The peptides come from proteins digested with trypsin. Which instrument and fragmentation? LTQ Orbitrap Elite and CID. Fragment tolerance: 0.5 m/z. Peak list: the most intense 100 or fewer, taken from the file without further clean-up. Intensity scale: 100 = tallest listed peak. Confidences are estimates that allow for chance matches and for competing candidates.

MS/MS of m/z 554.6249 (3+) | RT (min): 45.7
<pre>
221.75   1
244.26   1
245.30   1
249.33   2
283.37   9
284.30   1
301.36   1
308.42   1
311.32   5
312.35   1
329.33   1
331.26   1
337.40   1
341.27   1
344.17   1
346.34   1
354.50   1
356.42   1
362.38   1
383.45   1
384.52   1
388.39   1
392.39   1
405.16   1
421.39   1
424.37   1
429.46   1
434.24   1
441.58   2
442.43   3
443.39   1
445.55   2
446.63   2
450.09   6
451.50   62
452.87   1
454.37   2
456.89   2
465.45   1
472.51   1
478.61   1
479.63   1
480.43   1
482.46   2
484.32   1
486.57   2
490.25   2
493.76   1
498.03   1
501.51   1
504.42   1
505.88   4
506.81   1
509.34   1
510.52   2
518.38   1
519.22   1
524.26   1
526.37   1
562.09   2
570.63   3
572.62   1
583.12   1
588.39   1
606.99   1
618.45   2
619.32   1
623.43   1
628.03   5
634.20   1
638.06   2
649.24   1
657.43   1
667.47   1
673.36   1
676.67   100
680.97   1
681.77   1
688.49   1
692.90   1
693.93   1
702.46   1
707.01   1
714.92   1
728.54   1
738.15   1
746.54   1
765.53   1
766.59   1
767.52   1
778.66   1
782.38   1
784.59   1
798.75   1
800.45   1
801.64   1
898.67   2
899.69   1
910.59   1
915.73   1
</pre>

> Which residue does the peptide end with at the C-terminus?
The residue is arginine (R).

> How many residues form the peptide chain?
It has 15 residues.

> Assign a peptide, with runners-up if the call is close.
1. FYPDQLPSGSKPIGR (0.99)

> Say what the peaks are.
676.67  y13 2+
451.50  y13 3+
283.37  a2
450.09  y9 2+
628.03  y12 2+
311.32  b2
505.88  y14 3+
442.43  y4
898.67  y9
443.39  y4 iso1
899.69  y9 iso1

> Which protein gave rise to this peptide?
Tequila, isoform G (teq, Q9VSU2), residues 1754 to 1768.

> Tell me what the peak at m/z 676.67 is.
Peak at m/z 676.67, assigned y13 2+: the last 13 residues (PDQLPSGSKPIGR), charge 2+.

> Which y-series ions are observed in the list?
y4, y9, y12, y13 and y14.